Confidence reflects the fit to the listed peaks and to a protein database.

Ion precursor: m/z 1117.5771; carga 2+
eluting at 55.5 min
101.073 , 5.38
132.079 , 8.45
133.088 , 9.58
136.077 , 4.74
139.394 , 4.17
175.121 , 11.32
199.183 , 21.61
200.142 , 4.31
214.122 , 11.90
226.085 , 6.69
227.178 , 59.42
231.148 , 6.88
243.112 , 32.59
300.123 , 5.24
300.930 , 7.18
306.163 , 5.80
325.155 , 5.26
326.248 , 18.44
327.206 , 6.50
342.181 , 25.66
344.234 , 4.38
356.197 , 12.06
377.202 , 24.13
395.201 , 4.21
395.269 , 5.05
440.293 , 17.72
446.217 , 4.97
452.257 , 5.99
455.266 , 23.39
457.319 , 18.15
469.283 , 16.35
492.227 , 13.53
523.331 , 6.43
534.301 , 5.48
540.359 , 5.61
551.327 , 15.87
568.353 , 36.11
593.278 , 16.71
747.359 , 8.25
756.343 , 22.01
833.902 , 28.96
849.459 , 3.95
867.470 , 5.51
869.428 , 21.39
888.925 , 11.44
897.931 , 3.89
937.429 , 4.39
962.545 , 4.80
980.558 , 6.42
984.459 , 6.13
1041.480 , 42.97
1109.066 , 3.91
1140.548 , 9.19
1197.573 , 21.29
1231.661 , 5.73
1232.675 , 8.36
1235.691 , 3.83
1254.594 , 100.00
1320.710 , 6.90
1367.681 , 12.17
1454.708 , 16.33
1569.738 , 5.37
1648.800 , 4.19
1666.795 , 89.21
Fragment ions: y1 = 175.121, y2 = 306.163, y3 = 377.202, y4 = 492.227, y5 = 593.278, y6 = 756.343, y7 = 869.428, y8 = 984.459, y9 = 1041.480, y10 = 1140.548, y11 = 1197.573, y12 = 1254.594, y13 = 1367.681, y14 = 1454.708, y15 = 1569.738, y16 = 1666.795, y16^2 = 833.902, y17^2 = 897.931, b2 = 227.178, b3 = 326.248, b4 = 440.293, b5 = 568.353, b8 = 867.470, b9 = 980.558, y17-18^2 = 888.925, b5-17 = 551.327, b8-18 = 849.459, b9-18 = 962.545, b13-18 = 1232.675, a2 = 199.183, a5 = 540.359, parent-17^2 = 1109.066, internal-VN = 214.122, internal-NQ = 243.112, internal-PDS = 300.123, internal-LVN = 327.206, internal-VNQ = 342.181, internal-LVNQ = 455.266, imm(Q) = 101.073, imm(Y) = 136.077
Peptide call: ILVNQPDSIGGVGDIYTDAMR
P(correct): 0.99
Elemental formula: C96H156N26O33S
Theoretical neutral mass: 2233.1049 Da
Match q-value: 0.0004
Source protein: Aldehyde-alcohol dehydrogenase (adhE, A0AB35G039)
Protein positions: 418-438
Protein's organism: Leuconostoc gelidum
Observed mass: 2233.140 Da
Order not shown by the fragments: none

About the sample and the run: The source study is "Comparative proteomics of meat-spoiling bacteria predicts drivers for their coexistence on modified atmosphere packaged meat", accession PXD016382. Protein digestion was performed with trypsin. Instrument = Q Exactive HF-X; fragmentation = HCD.